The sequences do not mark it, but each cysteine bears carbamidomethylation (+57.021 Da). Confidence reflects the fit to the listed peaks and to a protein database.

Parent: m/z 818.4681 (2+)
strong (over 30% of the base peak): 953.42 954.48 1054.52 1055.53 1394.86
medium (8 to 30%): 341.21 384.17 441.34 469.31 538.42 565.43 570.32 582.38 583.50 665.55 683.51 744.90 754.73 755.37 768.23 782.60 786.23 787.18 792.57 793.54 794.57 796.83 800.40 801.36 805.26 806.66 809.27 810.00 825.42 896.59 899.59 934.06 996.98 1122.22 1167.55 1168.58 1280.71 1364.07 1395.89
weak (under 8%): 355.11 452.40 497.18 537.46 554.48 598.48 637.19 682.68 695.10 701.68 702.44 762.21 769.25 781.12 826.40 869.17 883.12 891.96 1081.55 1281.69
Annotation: y4+ 538.42, y6+ 768.23, y7+ 825.42, y8+ 896.59, y9+ 953.42, y10+ 1054.52, y11+ 1167.55, y12+ 1280.71, y13+ 1394.86, y14++ 762.21, b4+ 469.31, b5+ 582.38, b6+ 683.51, b4-NH3+ 452.40, b5-NH3+ 565.43, b6-H2O+ 665.55, b8-H2O+ 793.54, b11-NH3+ 1081.55, a4+ 441.34, a5+ 554.48, precursor-H2O++ 809.27, b5+ 13C 583.50, y6+ 13C 769.25, y7+ 13C 826.40, y9+ 13C 954.48, y10+ 13C 1055.53, y11+ 13C 1168.58, y13+ 13C 1395.89
Plausible peptides:
* LKNLLTGAGTETVYR 99%
Mods: none; Cleavages seen: 10 of 14; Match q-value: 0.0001

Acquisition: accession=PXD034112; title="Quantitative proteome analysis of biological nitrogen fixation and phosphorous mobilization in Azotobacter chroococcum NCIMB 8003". For digestion, trypsin was used. These are CID spectra acquired on Orbitrap Fusion. Low-resolution MS/MS; allow 0.5 m/z on fragment masses.